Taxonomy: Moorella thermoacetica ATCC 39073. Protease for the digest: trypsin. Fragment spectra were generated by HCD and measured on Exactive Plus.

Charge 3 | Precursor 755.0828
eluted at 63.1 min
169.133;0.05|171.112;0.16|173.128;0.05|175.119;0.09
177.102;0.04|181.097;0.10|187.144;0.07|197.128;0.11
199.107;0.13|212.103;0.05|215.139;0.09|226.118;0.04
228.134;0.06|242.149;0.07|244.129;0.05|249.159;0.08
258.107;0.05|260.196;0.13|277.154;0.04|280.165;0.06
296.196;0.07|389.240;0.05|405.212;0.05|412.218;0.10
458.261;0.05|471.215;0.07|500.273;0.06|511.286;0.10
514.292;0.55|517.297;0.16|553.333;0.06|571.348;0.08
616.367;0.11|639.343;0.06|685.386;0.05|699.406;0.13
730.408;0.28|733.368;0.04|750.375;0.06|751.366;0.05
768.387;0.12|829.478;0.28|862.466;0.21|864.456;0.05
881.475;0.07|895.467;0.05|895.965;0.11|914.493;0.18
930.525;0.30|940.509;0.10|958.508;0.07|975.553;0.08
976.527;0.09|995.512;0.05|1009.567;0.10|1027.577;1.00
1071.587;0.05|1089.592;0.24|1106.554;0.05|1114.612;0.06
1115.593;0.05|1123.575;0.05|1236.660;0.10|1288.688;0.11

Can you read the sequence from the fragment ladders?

With m/z 755.0828 and charge 3+, the precursor has a neutral mass of 2262.227 Da.

y series, C-terminal end first, starting from the mass of water plus a proton (19.018):
y2 260.196: +241.178 = perhaps K + L/I (order unknown)
y3 389.240: +129.044 = E
y4 517.297: +128.057 = Q
y5 616.367: +99.070 = V
y6 730.408: +114.041 = N
y7 829.478: +99.070 = V
y8 930.525: +101.047 = T
y9 1027.577: +97.052 = P
y? 1288.688: +261.111 = perhaps F + N (order unknown)
From the final y ion to the full peptide (MH+): 974.55 = a gap that this step does not resolve

With a proton (1.007) as the starting point, the b ladder from the N-terminus reads:
b2 215.139: +214.132 = perhaps L/I + T (order unknown)
b4 458.261: +243.122 = perhaps D + K, or R + S (order unknown)
b5 571.348: +113.087 = L/I
b6 699.406: +128.058 = Q
b7 862.466: +163.060 = Y
b8 975.553: +113.087 = L/I
b? 1089.592: +114.039 = possibly N, or G + G
b? 1236.660: +147.068 = F

Result: [gap 214.132][gap 243.122]LQYL[gap 114.039]FPTVNVQE[gap 241.178], incomplete where a mass is shown. Each L may be isoleucine.

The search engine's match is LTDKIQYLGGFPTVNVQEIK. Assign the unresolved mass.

214.132: LT, 214.132 by calculation
243.122: DK, 243.122 by calculation
114.039: GG, 114.043 by calculation
241.178: IK, 241.179 by calculation
Total: 2262.226 Da calculated, 2262.227 Da from the precursor.

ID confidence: 99%
Ions assigned:
171.112: int(LG)
181.097: int(PT-H2O)
187.144: a2
197.128: b2-H2O
199.107: int(PT)
215.139: b2
228.134: int(VQ)
242.149: int(IQ)
244.129: int(DK)
249.159: int(YL-CO)
258.107: int(QE)
260.196: y2
277.154: int(YL)
389.240: y3
405.212: int(IQY)
412.218: int(PTVN)
458.261: b4
500.273: y4-NH3
511.286: int(PTVNV)
514.292: y9 2+
517.297: y4
553.333: b5-H2O
571.348: b5
616.367: y5
639.343: int(PTVNVQ)
699.406: b6
730.408: y6
829.478: y7
862.466: b7
930.525: y8
975.553: b8
1009.567: y9-H2O
1027.577: y9
1071.587: b10-H2O
1089.592: b10
1236.660: b11
1288.688: y12